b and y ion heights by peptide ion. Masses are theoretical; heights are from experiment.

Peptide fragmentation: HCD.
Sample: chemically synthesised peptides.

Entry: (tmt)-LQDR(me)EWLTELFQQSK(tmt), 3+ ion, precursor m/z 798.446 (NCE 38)
232.158 1 y2++
343.254 12 b1
360.216 2 y4++
376.276 34 y1
378.732 6 b4++
433.750 2 y5++
443.253 13 b5++
463.308 70 y2
471.313 6 b2
536.293 10 b6++
586.340 27 b3
591.366 61 y3
592.835 14 b7++
643.359 16 b8++
707.880 100 b9++
719.425 43 y4
764.422 51 b10++
837.956 21 b11++
866.493 38 y5
885.499 1 b5
901.986 17 b12++
904.499 12 y12++
966.015 6 b13++
979.577 11 y6
1009.531 3 b14++
1026.042 3 y14++
1071.578 2 b6
1108.620 5 y7
1184.662 3 b7
1209.668 5 y8
1285.710 2 b8
1322.752 2 y9
1414.753 9 b9
1508.831 2 y10
1527.837 5 b10
1674.905 4 b11
1802.964 1 b12

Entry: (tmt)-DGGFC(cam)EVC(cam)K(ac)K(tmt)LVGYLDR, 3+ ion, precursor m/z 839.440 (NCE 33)
175.119 100 y1
345.197 35 b1
403.230 6 y3
596.866 8 y8++
606.308 11 b4
623.315 22 y5
681.919 10 y9++
722.383 14 y6
761.934 14 y10++
811.469 34 y11++
835.467 17 y7
841.426 36 b10++
895.382 16 b6
897.968 31 b11++
947.502 36 b12++
956.005 7 y13++
994.450 7 b7
1058.050 13 y15++
1086.561 14 y16++
1171.600 63 b16++

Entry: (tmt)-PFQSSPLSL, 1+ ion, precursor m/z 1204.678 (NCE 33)
327.223 3 b1
429.271 7 y4
474.291 38 b2
602.350 70 b3
689.382 67 b4
731.393 2 y7
776.414 100 b5
873.467 3 b6
986.551 27 b7
1073.583 26 b8

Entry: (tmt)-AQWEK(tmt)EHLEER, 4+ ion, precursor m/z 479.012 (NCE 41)
175.119 68 y1
301.207 54 b1
304.162 79 y2
342.177 19 y5++
390.554 2 y7+++
429.266 100 b2
433.204 50 y3
456.587 5 b7+++
546.288 75 y4
551.326 45 b5++
580.310 2 b10+++
585.327 17 y7++
615.345 36 b3
615.848 47 b6++
649.849 9 y8++
683.347 30 y5
742.888 6 y9++
744.388 18 b4
806.918 1 y10++
812.390 11 y6

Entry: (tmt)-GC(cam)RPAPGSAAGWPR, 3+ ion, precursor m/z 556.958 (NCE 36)
175.119 37 y1
272.172 19 y2
287.192 6 b1
293.658 12 y5++
302.165 36 b3++
329.177 3 y6++
350.692 2 b4++
386.210 12 b5++
434.737 1 b6++
447.222 14 b2
449.730 22 y9++
458.251 5 y3
463.247 4 b7++
506.763 7 b8++
515.273 16 y4
533.775 2 y11++
542.282 21 b9++
577.801 20 b10++
586.310 71 y5
603.323 7 b3
606.311 100 b11++
611.826 3 y12++
657.347 16 y6
691.841 3 y13++
699.351 43 b12++
744.379 17 y7
747.877 12 b13++
801.400 32 y8
898.453 81 y9
925.488 2 b7
969.490 8 y10
1066.543 47 y11
1083.557 2 b9
1154.594 1 b10
1211.615 27 b11
1397.695 2 b12

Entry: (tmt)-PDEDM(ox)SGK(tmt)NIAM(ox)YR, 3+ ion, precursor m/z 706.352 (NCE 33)
175.119 40 y1
442.250 80 b2
599.334 40 y8++
686.319 100 b4
716.368 40 y10++

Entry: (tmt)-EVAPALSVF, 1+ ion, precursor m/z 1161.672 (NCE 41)
265.155 1 y2
359.213 100 b1
458.281 59 b2
529.318 38 b3
626.371 8 b4
697.408 12 b5
810.492 2 b6
897.524 1 b7

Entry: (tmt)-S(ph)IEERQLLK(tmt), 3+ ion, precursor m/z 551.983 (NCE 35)
245.184 2 y2++
376.276 48 y1
397.169 13 b1
443.805 33 y5++
462.723 14 b5++
489.360 45 y2
508.327 100 y6++
510.253 2 b2
526.752 7 b6++
572.848 13 y7++
583.294 4 b7++
602.444 21 y3
629.390 22 y8++
639.295 18 b3
639.836 3 b8++
730.502 18 y4
768.338 7 b4

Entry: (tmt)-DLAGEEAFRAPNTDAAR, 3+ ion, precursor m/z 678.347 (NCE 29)
175.119 15 y1
317.193 58 y3
345.197 7 b1
529.318 5 b3
586.340 2 b4
595.307 29 y11++
609.819 15 b9++
645.338 7 b10++
659.829 35 y12++
715.382 19 b5
744.363 16 y7
750.886 2 b12++
752.861 2 y14++
788.379 6 y15++
801.410 3 b13++
815.401 10 y8
844.425 20 b6
844.921 18 y16++
858.923 100 b14++
894.442 13 b15++
915.462 6 b7
929.960 18 b16++